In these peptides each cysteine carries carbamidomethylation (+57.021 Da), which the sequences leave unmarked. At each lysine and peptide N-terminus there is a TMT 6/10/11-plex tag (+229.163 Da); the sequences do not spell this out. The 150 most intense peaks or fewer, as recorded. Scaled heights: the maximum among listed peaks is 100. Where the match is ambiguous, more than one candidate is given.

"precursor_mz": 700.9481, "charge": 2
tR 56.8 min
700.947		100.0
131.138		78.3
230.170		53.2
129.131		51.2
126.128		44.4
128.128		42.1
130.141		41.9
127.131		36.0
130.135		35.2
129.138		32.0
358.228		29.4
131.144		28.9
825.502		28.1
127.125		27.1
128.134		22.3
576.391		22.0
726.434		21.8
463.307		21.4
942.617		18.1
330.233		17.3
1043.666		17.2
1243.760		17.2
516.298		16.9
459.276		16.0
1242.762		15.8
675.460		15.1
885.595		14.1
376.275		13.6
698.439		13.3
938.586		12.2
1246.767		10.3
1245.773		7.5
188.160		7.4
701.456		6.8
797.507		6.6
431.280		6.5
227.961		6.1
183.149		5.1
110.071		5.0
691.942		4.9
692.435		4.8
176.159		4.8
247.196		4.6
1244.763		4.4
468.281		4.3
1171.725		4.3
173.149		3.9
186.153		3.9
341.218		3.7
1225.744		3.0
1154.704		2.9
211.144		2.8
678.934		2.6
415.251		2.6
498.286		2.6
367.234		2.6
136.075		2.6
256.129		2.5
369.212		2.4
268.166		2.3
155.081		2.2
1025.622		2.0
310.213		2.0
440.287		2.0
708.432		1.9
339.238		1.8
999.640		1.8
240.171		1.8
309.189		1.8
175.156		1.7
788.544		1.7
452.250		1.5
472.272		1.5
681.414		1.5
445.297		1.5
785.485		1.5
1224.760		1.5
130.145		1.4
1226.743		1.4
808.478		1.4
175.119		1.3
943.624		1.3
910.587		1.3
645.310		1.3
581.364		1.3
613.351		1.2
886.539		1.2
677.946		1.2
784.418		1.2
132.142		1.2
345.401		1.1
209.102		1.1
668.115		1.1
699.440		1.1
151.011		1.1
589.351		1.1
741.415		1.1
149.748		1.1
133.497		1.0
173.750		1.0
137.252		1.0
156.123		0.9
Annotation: 376.28 y1, 463.31 y2, 576.39 y3, 675.46 y4, 788.54 y5, 885.60 y6, 942.62 y7, 1043.67 y8, 358.23 b1, 459.28 b2, 516.30 b3, 613.35 b4, 726.43 b5, 825.50 b6, 938.59 b7, 1025.62 b8, 445.30 y2-H2O, 498.29 b3-H2O, 808.48 b6-NH3, 330.23 a1, 431.28 a2, 698.44 a5, 797.51 a6, 910.59 a7, 691.94 parent-H2O^2+, 692.44 parent-NH3^2+, 700.95 parent^2+, 155.08 GP internal, 183.15 PI-CO internal, 211.14 PI internal, 256.13 TGP internal, 268.17 GPI internal, 310.21 PIV internal, 367.23 GPIV internal, 369.21 TGPI internal, 230.17 whole tag, 126.13 reporter, 127.13 reporter, 127.13 reporter, 128.13 reporter, 128.13 reporter, 129.13 reporter, 129.14 reporter, 130.14 reporter, 130.14 reporter, 130.15 reporter, 131.14 reporter, 131.14 reporter, 132.14 reporter iso1, 699.44 a5 iso1, 943.62 y7 iso1
Best hit: QTGPIVISK
Posterior probability: 99%
Modified residues: only the fixed ones
Theoretical neutral mass: 1399.8804 Da
Explained intensity: 85%
Bonds covered: 8 of 8
Species: Drosophila melanogaster

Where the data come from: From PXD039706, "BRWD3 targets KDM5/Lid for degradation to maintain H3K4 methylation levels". The sample was obtained from Drosophila melanogaster. Experimental condition: material: embryos; time: 18-24 h after egg laying; extract: anti-HA immunoprecipitation; mixed conditions: BRWD3-HA IP and Oregon-R control IP, 3 replicates each. The proteins had been digested by trypsin. The peptide ions were fragmented by HCD; the mass spectrometer was Orbitrap Fusion.